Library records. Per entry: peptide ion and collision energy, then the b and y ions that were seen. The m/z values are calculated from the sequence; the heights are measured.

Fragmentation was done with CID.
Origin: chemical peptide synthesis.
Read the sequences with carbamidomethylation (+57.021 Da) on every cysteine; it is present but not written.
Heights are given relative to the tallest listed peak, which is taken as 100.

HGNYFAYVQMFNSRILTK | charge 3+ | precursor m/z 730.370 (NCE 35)
248.160 6 y2+
309.131 4 b3+
310.135 2 b5++
345.653 2 b6++
359.235 1 y6++
361.245 5 y3+
416.256 1 y7++
427.185 6 b7++
472.194 6 b4+
474.329 5 y4+
476.719 5 b8++
489.790 6 y8++
540.749 1 b9++
555.310 8 y9++
606.269 3 b10++
619.262 17 b5+
619.340 17 y10++
630.430 5 y5+
668.874 4 y11++
679.803 1 b11++
690.299 27 b6+
717.462 6 y6+
750.406 7 y12++
780.340 1 b13++
785.924 6 y13++
831.505 15 y7+
853.363 33 b7+
858.391 20 b14++
859.458 30 y14++
914.933 13 b15++
940.990 39 y15++
952.431 13 b8+
971.475 52 b16++
978.573 22 y8+
998.011 66 y16++
1021.999 25 b17++
1026.522 100 y17++
1080.490 12 b9+
1109.614 15 y9+
1211.530 4 b10+
1237.672 9 y10+
1336.741 3 y11+
1358.599 1 b11+
1472.642 1 b12+
1499.804 1 y12+
1559.674 1 b13+
1570.841 1 y13+
1717.909 1 y14+

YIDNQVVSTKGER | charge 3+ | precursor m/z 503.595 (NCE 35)
175.119 1 y1+
181.095 1 y3++
245.143 1 y4++
277.155 10 b2+
295.666 1 y5++
304.162 1 y2+
339.182 4 y6++
361.183 1 y3+
388.717 2 y7++
392.182 2 b3+
438.251 3 y8++
559.302 8 y10++
590.326 1 y5+
603.312 1 b11++
616.815 100 y11++
634.283 1 b5+
667.833 1 b12++
673.357 11 y12++
677.358 1 y6+
733.352 1 b6+
776.426 1 y7+
832.420 1 b7+
875.495 1 y8+
919.452 1 b8+

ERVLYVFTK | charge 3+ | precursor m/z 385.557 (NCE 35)
124.584 1 y2++
143.579 1 b2++
147.113 3 y1+
193.113 1 b3++
198.118 11 y3++
247.652 41 y4++
248.160 41 y2+
249.655 7 b4++
286.151 25 b2+
329.184 34 y5++
331.187 19 b5++
385.219 1 b3+
395.229 100 y3+
435.260 1 y7++
454.255 2 b7++
494.297 62 y4+
498.303 16 b4+
504.779 2 b8++
513.311 2 y8++
657.361 21 y5+
661.367 16 b5+
760.435 2 b6+
770.445 1 y6+
869.513 1 y7+
907.504 1 b7+

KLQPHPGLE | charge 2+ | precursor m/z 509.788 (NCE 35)
148.060 2 y1+
234.152 1 b4++
242.186 4 b2+
261.145 7 y2+
302.682 1 b5++
318.166 2 y3+
325.169 3 y6++
351.208 1 b6++
370.245 13 b3+
379.719 19 b7++
389.198 1 y7++
415.219 100 y4+
436.261 42 b8++
445.740 4 y8++
467.298 2 b4+
552.278 4 y5+
604.357 95 b5+
649.330 38 y6+
701.409 1 b6+
758.431 5 b7+
777.389 10 y7+
871.515 5 b8+
890.473 24 y8+

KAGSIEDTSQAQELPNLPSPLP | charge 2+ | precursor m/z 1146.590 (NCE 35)
326.207 1 y3+
413.239 1 y4+
457.277 1 b5+
510.292 22 y5+
586.320 2 b6+
623.376 6 y6+
673.315 1 b13++
701.346 6 b7+
729.857 1 b14++
737.419 2 y7+
778.384 1 b15++
802.394 4 b8+
834.472 65 y8+
835.405 14 b16++
889.426 4 b9+
891.947 6 b17++
940.473 1 b18++
947.556 17 y9+
983.989 4 b19++
1017.485 11 b10+
1032.516 5 b20++
1076.599 7 y10+
1089.058 40 b21++
1204.657 4 y11+
1216.580 11 b12+
1275.694 7 y12+
1345.623 18 b13+
1403.753 1 y13+
1458.707 100 b14+
1490.785 3 y14+
1555.760 2 b15+
1591.833 3 y15+
1669.803 5 b16+
1706.859 1 y16+
1782.887 41 b17+
1835.902 1 y17+
1879.940 1 b18+
1948.986 2 y18+
1966.972 5 b19+

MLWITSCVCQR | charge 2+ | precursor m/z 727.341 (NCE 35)
245.132 3 b2+
303.178 5 y2+
405.173 1 y6++
431.211 43 b3+
455.697 1 y7++
463.208 37 y3+
512.239 1 y8++
544.295 26 b4+
562.277 22 y4+
605.279 64 y9++
645.343 26 b5+
661.821 3 y10++
722.307 13 y5+
732.375 1 b6+
809.339 60 y6+
892.406 8 b7+
910.387 100 y7+
991.474 17 b8+
1023.471 40 y8+
1151.505 7 b9+
1209.550 12 y9+
1279.563 8 b10+

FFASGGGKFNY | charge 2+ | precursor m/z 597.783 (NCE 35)
182.081 5 y1+
295.144 60 b2+
296.124 12 y2+
343.169 1 y6++
366.181 29 b3+
415.196 1 y8++
443.193 6 y3+
450.224 1 b9++
450.714 4 y9++
453.213 15 b4+
507.246 25 b10++
510.235 10 b5+
524.248 3 y10++
567.256 8 b6+
571.287 6 y4+
624.278 2 b7+
628.309 10 y5+
685.330 25 y6+
742.352 51 y7+
752.373 11 b8+
829.384 61 y8+
899.441 13 b9+
900.421 100 y9+
1013.484 17 b10+
1047.489 2 y10+